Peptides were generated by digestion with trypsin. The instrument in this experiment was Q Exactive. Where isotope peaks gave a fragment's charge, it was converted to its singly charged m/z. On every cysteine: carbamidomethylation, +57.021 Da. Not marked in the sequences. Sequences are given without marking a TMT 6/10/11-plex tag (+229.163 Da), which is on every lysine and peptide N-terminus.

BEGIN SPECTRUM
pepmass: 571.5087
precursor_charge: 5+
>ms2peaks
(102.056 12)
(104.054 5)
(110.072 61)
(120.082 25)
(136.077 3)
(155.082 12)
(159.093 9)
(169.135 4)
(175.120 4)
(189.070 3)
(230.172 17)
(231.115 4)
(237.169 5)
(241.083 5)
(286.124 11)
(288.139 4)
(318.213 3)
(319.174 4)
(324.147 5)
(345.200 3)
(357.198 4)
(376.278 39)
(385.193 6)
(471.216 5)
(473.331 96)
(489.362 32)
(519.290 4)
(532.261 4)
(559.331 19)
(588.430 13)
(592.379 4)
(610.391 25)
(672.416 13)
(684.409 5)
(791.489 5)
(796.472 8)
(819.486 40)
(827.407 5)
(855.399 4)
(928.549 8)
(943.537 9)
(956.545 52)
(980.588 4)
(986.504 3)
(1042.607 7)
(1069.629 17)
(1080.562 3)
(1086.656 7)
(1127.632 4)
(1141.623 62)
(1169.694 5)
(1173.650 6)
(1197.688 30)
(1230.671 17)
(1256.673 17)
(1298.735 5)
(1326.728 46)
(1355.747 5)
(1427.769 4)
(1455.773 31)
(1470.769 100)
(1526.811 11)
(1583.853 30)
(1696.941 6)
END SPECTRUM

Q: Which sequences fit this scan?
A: TLDLFHLQEEAPGMVFWHPK
Match confidence: 99%

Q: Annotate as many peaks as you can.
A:
102.056  E immonium
104.054  M immonium
110.072  H immonium
120.082  F immonium
155.082  int PG
159.093  W immonium
189.070  int GM
230.172  cleaved tag
237.169  y2^2+
286.124  int PGM
288.139  int GMV
324.147  int WH
376.278  y1
385.193  int PGMV
471.216  int FWH
473.331  y2
532.261  int PGMVF
559.331  b3
592.379  y3-18
610.391  y3
672.416  b4
791.489  a5
796.472  y4
819.486  b5
928.549  a6
943.537  y5
956.545  b6
1042.607  y6
1069.629  b7
1169.694  a8
1173.650  y7
1197.688  b8
1230.671  y8
1298.735  a9
1326.728  b9
1455.773  b10
1526.811  b11

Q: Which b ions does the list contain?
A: b3, b4, b5, b6, b7, b8, b9, b10 and b11.

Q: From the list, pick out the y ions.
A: y1, y2, y3, y4, y5, y6, y7 and y8.

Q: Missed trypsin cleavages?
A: No site was missed.